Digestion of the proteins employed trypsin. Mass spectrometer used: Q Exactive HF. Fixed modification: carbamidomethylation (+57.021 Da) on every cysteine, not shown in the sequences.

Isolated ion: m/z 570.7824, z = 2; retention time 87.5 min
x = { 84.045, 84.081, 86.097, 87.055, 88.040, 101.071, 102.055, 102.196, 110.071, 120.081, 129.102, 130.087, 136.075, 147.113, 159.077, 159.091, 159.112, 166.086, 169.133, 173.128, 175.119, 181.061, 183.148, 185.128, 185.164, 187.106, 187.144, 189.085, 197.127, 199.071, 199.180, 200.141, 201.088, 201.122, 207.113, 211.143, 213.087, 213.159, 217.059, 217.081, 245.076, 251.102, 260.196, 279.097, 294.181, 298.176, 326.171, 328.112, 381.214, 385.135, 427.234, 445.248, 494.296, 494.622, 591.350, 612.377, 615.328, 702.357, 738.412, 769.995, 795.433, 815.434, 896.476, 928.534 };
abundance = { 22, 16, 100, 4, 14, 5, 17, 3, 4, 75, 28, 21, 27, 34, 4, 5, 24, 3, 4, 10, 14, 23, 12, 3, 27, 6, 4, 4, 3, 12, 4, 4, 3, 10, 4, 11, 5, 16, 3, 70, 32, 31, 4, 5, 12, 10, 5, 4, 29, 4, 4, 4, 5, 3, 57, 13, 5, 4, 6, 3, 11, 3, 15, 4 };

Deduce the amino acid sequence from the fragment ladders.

With a charge of 2+, the precursor at m/z 570.7824 amounts to 1139.550 Da as a neutral molecule.

In the y series, reading runs from the C-terminus and begins at water plus a proton (19.018):
y1 147.113: +128.095 = K
y2 294.181: +147.068 = F
y3 381.214: +87.033 = S
y4 494.296: +113.082 = L/I
y5 591.350: +97.054 = P
y6 738.412: +147.062 = F
y7 795.433: +57.021 = G
From the last y ion to the whole peptide (MH+): 345.12 = an open gap

These steps get as far as {345.12}GFPLSFK, leaving the gaps open. Each L may be isoleucine.

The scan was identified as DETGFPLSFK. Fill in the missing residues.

345.12: DET, 345.117 by calculation
Its calculated mass is 1139.550 Da, and the precursor gives 1139.550.

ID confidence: 99%
What each peak is:
- 84.045: Imm-E-H2O
- 84.081: Imm-K-NH3
- 86.097: Imm-L/I
- 88.040: a1
- 102.055: Imm-E
- 120.081: Imm-F
- 129.102: y1-H2O
- 130.087: y1-NH3
- 147.113: y1
- 159.077: TG internal
- 173.128: LS-CO internal
- 183.148: PL-CO internal
- 201.122: LS internal
- 211.143: PL internal
- 217.081: a2
- 245.076: b2
- 294.181: y2
- 298.176: PLS internal
- 328.112: b3-H2O
- 381.214: y3
- 385.135: b4-H2O
- 445.248: FPLS internal
- 494.296: y4
- 591.350: y5
- 738.412: y6
- 795.433: y7